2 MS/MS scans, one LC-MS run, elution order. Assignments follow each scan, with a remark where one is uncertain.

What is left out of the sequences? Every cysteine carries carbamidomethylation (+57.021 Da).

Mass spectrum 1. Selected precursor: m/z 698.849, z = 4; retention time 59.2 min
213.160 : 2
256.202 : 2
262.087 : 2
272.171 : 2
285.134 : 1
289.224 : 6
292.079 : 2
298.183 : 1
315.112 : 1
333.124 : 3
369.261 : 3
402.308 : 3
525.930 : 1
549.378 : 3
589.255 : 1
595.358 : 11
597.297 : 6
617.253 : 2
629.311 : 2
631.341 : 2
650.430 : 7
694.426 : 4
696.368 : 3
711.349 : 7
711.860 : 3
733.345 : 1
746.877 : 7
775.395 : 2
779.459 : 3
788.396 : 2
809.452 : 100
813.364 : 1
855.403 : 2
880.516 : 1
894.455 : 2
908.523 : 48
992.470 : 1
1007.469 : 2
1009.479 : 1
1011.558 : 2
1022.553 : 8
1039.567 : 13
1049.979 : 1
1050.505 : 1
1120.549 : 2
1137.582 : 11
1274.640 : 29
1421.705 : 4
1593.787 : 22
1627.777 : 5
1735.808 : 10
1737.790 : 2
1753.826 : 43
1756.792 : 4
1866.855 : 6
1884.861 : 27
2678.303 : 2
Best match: LVRPEVDVMCTAFHDNEETFLK[+14.0157]K (80%); alternatively LVRPEVDVMCTAFHDNEETFLKK[+14.0157] (10%)
The fragments leave the site open.
Source protein: Albumin (ALB, P02768); Precursor neutral mass: 2791.367 Da
Fragment assignments for the leading candidate: {"b2": 213.160, "internal LK[+14.0157]": 256.202, "internal CT": 262.087, "internal FH": 285.134, "y2": 289.224, "internal MC": 292.079, "b5^2": 298.183, "internal CTA-18": 315.112, "internal CTA": 333.124, "b3": 369.261, "y3": 402.308, "y4": 549.378, "b5": 595.358, "y10-17^2": 629.311, "y5": 650.430, "b6": 694.426, "y11^2": 711.349, "y18^3": 733.345, "y12^2": 746.877, "y6": 779.459, "y13-18^2": 788.396, "b7": 809.452, "b8": 908.523, "y16^2": 992.470, "b17^2": 1007.469, "y8": 1022.553, "b9": 1039.567, "y17^2": 1049.979, "y9-17": 1120.549, "y9": 1137.582, "y10": 1274.640, "y11": 1421.705, "y13": 1593.787, "y14-18": 1735.808, "y14": 1753.826, "b16-18": 1866.855, "b16": 1884.861}

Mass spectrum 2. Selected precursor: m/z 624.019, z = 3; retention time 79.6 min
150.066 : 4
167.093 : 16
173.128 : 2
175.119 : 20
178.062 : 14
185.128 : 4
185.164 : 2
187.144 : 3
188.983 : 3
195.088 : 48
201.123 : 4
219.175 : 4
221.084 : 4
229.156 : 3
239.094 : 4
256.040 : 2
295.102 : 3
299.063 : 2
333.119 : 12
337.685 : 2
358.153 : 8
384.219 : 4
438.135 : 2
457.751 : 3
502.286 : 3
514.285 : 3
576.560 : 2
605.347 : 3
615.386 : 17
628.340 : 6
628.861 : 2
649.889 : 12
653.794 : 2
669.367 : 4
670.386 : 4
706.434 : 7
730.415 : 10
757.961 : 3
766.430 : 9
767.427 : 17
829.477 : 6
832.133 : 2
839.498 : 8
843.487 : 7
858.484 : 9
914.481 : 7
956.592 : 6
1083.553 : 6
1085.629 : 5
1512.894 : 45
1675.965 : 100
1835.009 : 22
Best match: GHYTIGK[+28.0313]EIIDLVLDR (90%)
Modifications: dimethylation on K7; Precursor neutral mass: 1869.035 Da; Order not fixed by the main ion series: G1-H2, G6-K7, L12-D15
Fragment assignments: {"a2": 167.093, "y1": 175.119, "b2": 195.088, "b3": 358.153, "b7-18^2": 384.219, "b9^2": 514.285, "y5": 615.386, "b11^2": 628.340, "y11^2": 649.889, "y12^2": 706.434, "y6": 730.415, "b7-18": 767.427, "y14-18^2": 829.477, "y7": 843.487, "b8": 914.481, "y8": 956.592, "y9": 1085.629, "y13": 1512.894, "y14": 1675.965}

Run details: The biological material was derived from Homo sapiens. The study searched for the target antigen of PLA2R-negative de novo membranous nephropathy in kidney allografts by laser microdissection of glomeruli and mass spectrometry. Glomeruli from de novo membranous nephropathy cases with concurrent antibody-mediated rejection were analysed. Recorded for this sample: material: kidney allograft glomeruli (laser-microdissected, FFPE). Enzyme used for proteolysis: trypsin. The instrument in this experiment was Q Exactive.